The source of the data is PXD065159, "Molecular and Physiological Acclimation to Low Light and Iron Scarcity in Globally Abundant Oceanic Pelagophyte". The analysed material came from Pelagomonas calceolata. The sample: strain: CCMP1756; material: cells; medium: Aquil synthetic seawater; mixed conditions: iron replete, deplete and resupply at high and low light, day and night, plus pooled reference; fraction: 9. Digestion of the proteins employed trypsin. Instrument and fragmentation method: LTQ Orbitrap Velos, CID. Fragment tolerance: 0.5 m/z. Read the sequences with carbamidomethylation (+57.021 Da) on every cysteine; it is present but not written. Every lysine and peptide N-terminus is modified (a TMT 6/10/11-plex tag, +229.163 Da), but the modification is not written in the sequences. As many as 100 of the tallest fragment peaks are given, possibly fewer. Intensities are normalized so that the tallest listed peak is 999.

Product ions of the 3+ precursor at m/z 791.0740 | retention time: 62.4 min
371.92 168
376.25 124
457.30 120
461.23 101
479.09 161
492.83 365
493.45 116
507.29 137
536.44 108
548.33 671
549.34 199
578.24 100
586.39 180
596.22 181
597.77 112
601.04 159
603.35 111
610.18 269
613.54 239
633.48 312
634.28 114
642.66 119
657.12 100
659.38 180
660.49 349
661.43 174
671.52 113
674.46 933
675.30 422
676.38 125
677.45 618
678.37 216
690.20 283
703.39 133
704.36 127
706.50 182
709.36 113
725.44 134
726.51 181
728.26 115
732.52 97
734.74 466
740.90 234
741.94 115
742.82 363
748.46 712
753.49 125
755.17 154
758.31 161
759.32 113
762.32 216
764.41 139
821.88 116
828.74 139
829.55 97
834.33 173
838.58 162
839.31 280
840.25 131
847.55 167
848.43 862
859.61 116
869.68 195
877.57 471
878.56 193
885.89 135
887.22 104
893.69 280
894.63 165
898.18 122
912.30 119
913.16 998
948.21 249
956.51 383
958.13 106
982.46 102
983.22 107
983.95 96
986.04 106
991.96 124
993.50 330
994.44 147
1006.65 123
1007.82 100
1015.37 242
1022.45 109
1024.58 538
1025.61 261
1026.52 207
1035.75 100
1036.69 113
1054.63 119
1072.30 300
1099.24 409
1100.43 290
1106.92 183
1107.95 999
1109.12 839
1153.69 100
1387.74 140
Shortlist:
* LNERLESFEFSLESASAGR, almost certain, 99%
Elemental formula: C100[13C]4H164N27[15N]O35; Calculated monoisotopic mass: 2370.2018 Da; Error: -0.7 ppm; Share of listed intensity explained: 33%; Backbone bonds with an ion: 13 of 18; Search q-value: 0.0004; Protein: Peptidase S49 domain-containing protein (PECAL_4P19360, A0A8J2SKG0); Organism: Pelagomonas calceolata; Measured neutral mass: 2370.200 Da; Residues the ladder does not order: L5-E6, S11-L12, A15-G18
Marked peaks:
m/z 371.92: b4(2+)
m/z 461.23: y5
m/z 492.83: b6(2+)
m/z 536.44: b7(2+)
m/z 548.33: y6
m/z 549.34: y6+i
m/z 586.39: b3
m/z 610.18: b8(2+)
m/z 659.38: y7-18
m/z 674.46: b9(2+)
m/z 677.45: y7
m/z 678.37: y7+i
m/z 838.58: b5-17
m/z 848.43: b12(2+)
m/z 877.57: y9
m/z 878.56: y9+i
m/z 893.69: y16(2+)
m/z 958.13: y17(2+)
m/z 1015.37: y18(2+)
m/z 1024.58: y10
m/z 1025.61: y10+i
m/z 1099.24: b18(2+)
m/z 1153.69: y11
m/z 1387.74: y13